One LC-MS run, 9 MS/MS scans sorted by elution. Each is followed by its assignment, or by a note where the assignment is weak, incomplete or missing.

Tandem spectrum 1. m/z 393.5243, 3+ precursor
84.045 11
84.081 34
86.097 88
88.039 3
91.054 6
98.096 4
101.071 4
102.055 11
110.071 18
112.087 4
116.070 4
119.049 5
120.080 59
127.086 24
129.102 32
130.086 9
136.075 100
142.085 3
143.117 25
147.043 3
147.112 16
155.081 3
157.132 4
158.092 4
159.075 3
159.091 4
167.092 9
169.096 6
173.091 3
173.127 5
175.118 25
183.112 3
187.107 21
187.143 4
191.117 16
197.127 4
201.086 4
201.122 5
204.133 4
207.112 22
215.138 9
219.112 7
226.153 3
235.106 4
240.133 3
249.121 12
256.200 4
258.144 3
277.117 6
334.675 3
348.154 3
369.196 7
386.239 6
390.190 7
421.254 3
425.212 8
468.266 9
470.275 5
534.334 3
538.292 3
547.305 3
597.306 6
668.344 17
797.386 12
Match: YAFEAEVH(cam)R
How sure: high
Assigned peaks: 175.12 (y1); 369.20 (y2); 468.27 (y3); 597.31 (y4); 668.34 (y5); 334.68 (y5(2+)); 797.39 (y6); 235.11 (b2); 158.09 (y1-NH3); 390.19 (y6-H2O(2+)); 207.11 (a2); 348.15 (int(AFE)); 84.05 (imm E-H2O); 102.06 (imm E); 110.07 (imm H); 112.09 (imm R-NH3); 120.08 (imm F); 136.08 (imm Y)

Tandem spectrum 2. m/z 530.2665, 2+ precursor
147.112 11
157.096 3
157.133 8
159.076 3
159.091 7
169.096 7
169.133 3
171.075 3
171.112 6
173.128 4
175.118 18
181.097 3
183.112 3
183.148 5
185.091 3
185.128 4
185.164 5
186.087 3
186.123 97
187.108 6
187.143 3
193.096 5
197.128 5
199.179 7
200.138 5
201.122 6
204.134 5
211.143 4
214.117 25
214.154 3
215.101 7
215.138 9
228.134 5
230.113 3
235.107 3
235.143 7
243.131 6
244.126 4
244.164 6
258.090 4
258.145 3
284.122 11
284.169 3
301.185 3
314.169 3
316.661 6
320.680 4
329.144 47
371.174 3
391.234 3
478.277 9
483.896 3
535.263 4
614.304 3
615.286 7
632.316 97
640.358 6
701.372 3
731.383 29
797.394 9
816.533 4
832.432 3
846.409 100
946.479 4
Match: (cam)-GVDVPC(cam)LSR
How sure: moderate
Assigned peaks: 175.12 (y1); 535.26 (y4); 632.32 (y5); 316.66 (y5(2+)); 731.38 (y6); 846.41 (y7); 214.12 (b2); 329.14 (b3); 614.30 (y5-H2O); 615.29 (y5-NH3); 186.12 (a2); 169.13 (int(VP-CO)); 173.13 (int(LS-CO)); 183.11 (int(LS-H2O)); 187.11 (int(VD-CO)); 197.13 (int(VP)); 201.12 (int(LS)); 215.10 (int(VD)); 258.09 (int(PC(cam))); 314.17 (int(VDV)); 371.17 (int(PC(cam)L))

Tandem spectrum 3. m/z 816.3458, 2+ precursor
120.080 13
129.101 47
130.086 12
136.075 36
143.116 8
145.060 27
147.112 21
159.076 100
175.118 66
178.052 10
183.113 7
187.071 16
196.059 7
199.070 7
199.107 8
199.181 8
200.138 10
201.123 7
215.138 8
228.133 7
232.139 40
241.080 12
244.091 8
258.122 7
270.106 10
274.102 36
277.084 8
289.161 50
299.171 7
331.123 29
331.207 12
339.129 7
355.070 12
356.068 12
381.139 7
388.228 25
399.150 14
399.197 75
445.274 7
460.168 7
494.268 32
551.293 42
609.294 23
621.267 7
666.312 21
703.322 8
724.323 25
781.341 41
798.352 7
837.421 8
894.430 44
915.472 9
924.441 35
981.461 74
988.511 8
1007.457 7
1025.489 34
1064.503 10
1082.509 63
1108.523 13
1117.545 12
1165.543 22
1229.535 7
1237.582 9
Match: SGEEM(ox)TSLD(cam)DYVGR
How sure: low
Alternatives: SGEEM(ox)TSLDD(cam)YVGR (very low)
Assigned peaks for the first candidate: 175.12 (y1); 232.14 (y2); 331.21 (y3); 494.27 (y4); 609.29 (y5); 781.34 (y6); 894.43 (y7); 981.46 (y8); 1082.51 (y9); 1229.54 (y10); 145.06 (b2); 274.10 (b3); 1064.50 (y9-H2O); 1165.54 (y10-CH4SO); 136.08 (imm Y)

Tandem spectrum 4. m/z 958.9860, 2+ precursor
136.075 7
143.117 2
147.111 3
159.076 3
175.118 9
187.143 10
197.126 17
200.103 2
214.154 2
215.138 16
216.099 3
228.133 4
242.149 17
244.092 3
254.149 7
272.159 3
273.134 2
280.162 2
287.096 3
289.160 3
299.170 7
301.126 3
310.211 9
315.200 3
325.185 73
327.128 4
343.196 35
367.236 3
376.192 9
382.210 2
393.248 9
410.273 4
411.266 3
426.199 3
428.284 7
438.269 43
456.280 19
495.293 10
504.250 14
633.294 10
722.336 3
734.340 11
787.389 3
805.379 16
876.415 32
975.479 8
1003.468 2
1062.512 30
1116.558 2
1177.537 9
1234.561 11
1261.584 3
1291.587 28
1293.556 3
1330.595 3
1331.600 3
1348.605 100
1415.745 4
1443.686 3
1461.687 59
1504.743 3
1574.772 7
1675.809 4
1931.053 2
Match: unknown

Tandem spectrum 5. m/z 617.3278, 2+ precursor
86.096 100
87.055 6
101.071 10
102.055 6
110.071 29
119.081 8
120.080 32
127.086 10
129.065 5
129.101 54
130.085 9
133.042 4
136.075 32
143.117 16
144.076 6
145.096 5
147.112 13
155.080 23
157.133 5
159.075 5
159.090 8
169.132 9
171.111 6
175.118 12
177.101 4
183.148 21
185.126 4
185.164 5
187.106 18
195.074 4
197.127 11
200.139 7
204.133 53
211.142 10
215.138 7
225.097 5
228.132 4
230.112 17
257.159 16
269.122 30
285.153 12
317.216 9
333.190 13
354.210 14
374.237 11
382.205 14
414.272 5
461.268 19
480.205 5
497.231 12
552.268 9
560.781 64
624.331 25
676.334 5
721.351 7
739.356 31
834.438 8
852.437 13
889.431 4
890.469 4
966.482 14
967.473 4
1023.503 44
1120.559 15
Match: no reliable match

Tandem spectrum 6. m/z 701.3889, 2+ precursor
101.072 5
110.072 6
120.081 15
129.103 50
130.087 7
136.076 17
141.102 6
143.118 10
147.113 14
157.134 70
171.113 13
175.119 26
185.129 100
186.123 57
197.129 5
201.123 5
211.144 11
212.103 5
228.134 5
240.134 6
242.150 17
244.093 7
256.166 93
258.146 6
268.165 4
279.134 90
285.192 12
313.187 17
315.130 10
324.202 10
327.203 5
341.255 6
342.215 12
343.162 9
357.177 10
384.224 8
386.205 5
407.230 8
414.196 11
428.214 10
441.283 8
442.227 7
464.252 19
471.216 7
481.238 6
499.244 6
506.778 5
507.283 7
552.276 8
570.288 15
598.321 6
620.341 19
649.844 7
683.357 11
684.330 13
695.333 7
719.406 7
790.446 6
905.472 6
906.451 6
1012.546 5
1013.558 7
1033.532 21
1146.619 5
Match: ALALGADAVGVGKPY
How sure: very high
Assigned peaks: 279.13 (y2); 407.23 (y3); 464.25 (y4); 620.34 (y6); 719.41 (y7); 790.45 (y8); 905.47 (y9); 1033.53 (y11); 1146.62 (y12); 185.13 (b2); 256.17 (b3); 157.13 (a2); 143.12 (int(LG-CO)); 171.11 (int(LG)); 186.12 (int(GK)); 228.13 (int(AVG)); 242.15 (int(ALG)); 244.09 (int(GAD)); 285.19 (int(VGK)); 313.19 (int(ALGA)); 315.13 (int(GADA)); 327.20 (int(AVGV)); 342.22 (int(GVGK)); 343.16 (int(DAVG)); 357.18 (int(LGAD)); 136.08 (imm Y)

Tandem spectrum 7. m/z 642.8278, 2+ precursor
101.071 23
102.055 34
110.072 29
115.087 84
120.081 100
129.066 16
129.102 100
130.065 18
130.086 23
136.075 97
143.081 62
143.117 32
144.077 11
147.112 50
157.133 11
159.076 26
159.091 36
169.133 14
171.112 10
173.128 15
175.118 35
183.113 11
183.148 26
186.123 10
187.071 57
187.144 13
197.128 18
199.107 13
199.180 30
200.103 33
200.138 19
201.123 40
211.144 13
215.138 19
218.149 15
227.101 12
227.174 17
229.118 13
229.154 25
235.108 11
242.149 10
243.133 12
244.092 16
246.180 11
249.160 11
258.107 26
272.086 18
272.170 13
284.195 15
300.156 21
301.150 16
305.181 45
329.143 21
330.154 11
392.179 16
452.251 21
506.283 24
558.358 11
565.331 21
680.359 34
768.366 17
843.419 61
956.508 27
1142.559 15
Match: AAGELYDLFSAK
How sure: very high
Assigned peaks: 147.11 (y1); 218.15 (y2); 305.18 (y3); 452.25 (y4); 565.33 (y5); 680.36 (y6); 843.42 (y7); 956.51 (y8); 1142.56 (y10); 143.08 (b2); 200.10 (b3); 329.14 (b4); 129.10 (y1-H2O); 130.09 (y1-NH3); 200.14 (y2-H2O); 201.12 (y2-NH3); 115.09 (a2); 301.15 (a4); 101.07 (int(AG-CO)); 129.07 (int(AG)); 159.08 (int(SA)); 187.07 (int(GE)); 215.14 (int(EL-CO)); 229.12 (int(DL)); 235.11 (int(FS)); 243.13 (int(EL)); 258.11 (int(AGE)); 300.16 (int(GEL)); 392.18 (int(LYD)); 102.06 (imm E); 120.08 (imm F); 136.08 (imm Y)

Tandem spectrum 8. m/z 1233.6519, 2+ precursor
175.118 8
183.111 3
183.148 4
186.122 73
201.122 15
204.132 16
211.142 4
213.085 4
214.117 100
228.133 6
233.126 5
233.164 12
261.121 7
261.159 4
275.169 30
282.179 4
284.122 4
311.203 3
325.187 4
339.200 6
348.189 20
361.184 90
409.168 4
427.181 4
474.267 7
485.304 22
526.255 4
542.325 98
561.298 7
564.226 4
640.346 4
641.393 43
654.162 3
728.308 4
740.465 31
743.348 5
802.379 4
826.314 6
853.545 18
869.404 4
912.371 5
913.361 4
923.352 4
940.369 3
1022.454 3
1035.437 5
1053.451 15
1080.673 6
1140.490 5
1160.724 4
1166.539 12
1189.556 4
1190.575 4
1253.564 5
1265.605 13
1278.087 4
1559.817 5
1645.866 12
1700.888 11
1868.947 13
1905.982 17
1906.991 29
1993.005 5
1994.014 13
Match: (cam)-GVFISPYSSEFDNILVVGPIAGK
How sure: moderate
Assigned peaks: 204.13 (y2); 275.17 (y3); 485.30 (y5); 542.33 (y6); 641.39 (y7); 740.47 (y8); 853.55 (y9); 1080.67 (y11); 1645.87 (y16); 1905.98 (y18); 1993.01 (y19); 214.12 (b2); 361.18 (b3); 474.27 (b4); 561.30 (b5); 640.35 (b6-H2O); 1253.56 (b11-H2O); 186.12 (a2); 183.11 (int(IS-H2O)); 183.15 (int(PI-CO)); 201.12 (int(IS)); 211.14 (int(PI)); 228.13 (int(NI)); 233.13 (int(PY-CO)); 233.16 (int(FI-CO)); 261.12 (int(PY)); 261.16 (int(FI)); 282.18 (int(PIA)); 339.20 (int(GPIA)); 348.19 (int(FIS)); 564.23 (int(PYSSE)); 1906.99 (y18+i)

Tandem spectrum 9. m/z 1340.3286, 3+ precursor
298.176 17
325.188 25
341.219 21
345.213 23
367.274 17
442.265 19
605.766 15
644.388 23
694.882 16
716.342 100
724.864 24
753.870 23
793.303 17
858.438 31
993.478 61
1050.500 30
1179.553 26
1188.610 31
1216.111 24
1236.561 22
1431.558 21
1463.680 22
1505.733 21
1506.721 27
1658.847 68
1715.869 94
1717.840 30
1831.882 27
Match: AAVVTGNFEEDIGATLPLGFWDPLGLVAD(cam)GNQEKFDR
How sure: very low
Alternatives: AAVVTGNFEEDIGATLPLGFWDPLGLVADGNQEKFD(cam)R (very low); AAVVTGNFEEDIGATLPLGFWDPLGLVADGNQE(cam)KFDR (very low)
Assigned peaks for the first candidate: 993.48 (y8); 1236.56 (y10); 724.86 (y12(2+)); 1505.73 (y13); 1715.87 (y15); 858.44 (y15(2+)); 1216.11 (y21(2+)); 341.22 (b4); 442.27 (b5); 716.34 (y12-NH3(2+))

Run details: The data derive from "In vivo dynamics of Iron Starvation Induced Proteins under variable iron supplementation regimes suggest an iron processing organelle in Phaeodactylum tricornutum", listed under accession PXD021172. The origin of the sample is Phaeodactylum tricornutum. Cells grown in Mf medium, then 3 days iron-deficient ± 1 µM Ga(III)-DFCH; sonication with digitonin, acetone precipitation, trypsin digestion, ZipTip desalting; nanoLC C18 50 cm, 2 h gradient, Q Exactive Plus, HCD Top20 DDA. Sample conditions: material: cells. The protease used was trypsin. The mass spectrometer was Q Exactive Plus.